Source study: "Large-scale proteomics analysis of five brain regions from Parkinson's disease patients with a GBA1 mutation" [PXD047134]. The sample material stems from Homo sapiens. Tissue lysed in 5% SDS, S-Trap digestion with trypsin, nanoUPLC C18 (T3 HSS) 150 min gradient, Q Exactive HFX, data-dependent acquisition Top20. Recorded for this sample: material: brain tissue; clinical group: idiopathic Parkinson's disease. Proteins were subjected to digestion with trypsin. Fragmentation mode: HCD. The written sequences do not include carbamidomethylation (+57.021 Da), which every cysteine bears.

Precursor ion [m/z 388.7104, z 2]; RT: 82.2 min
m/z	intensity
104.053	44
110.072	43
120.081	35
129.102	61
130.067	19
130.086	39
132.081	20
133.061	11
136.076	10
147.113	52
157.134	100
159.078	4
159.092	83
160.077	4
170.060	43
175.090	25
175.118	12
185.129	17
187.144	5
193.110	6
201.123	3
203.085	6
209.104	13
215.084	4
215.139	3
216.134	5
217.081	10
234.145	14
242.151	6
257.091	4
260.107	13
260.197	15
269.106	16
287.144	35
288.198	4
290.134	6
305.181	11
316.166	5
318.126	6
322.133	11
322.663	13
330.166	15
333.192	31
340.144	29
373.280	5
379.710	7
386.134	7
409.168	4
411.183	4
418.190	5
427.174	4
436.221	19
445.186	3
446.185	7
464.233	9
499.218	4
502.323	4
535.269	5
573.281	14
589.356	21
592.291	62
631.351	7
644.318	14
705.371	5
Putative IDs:
1. ALGAMWK - secure, 99%
Chemical formula: C36H57N9O8S | Explained intensity: 52% | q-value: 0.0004 | Protein: E3 ubiquitin-protein ligase TRIM9 (TRIM9, Q9C026) | Taxon: Homo sapiens
Peak annotations: 104.053 immonium M | 129.102 y1-18 | 130.086 y1-17 | 147.113 y1 | 157.134 a2 | 159.092 immonium W | 175.090 AM-28 internal | 185.129 b2 | 203.085 AM internal | 242.151 b3 | 260.107 GAM internal | 290.134 MW-28 internal | 316.166 y2-17 | 318.126 MW internal | 333.192 y2 | 446.185 GAMW internal | 464.233 y3 | 535.269 y4 | 592.291 y5 | 705.371 y6